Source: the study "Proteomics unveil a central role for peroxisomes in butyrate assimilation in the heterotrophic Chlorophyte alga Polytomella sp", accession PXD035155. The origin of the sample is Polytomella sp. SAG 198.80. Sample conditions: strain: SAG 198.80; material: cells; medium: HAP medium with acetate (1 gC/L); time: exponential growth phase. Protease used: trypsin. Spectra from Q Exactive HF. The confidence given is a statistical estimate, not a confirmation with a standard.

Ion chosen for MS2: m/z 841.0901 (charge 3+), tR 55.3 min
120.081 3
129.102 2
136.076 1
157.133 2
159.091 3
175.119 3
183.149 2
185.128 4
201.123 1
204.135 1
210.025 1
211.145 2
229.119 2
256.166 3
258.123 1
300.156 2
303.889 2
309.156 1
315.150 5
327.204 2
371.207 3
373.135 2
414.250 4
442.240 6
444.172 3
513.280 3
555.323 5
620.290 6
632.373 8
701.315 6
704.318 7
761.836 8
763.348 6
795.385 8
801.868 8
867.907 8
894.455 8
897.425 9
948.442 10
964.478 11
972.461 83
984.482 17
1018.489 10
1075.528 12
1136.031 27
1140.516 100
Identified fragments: immonium F (120.081) | y1-H2O (129.102) | a2 (157.133) | immonium W (159.091) | b2 (185.128) | y2 (204.135) | b3 (256.166) | internal AIAA (327.204) | internal AWL (371.207) | internal ADAD (373.135) | a4 (414.250) | b4 (442.240) | b5 (555.323) | y6 (620.290) | y14^2+ (763.348) | y18^2+ (948.442) | y10 (1140.516)
Matches: {"LAAWLAIAADADAKPFFETGEEGK": "90%"}
Elemental formula: C116H173N27O36 | Source protein: peptidylprolyl isomerase (PPAR00522_LOCUS7762, A0A7S0UYM0) | Measured neutral mass: 2520.248 Da | Stretches of unproven order: L1-A2, I7-D10, A11-K14, P15-E18, T19-E22, G23-K24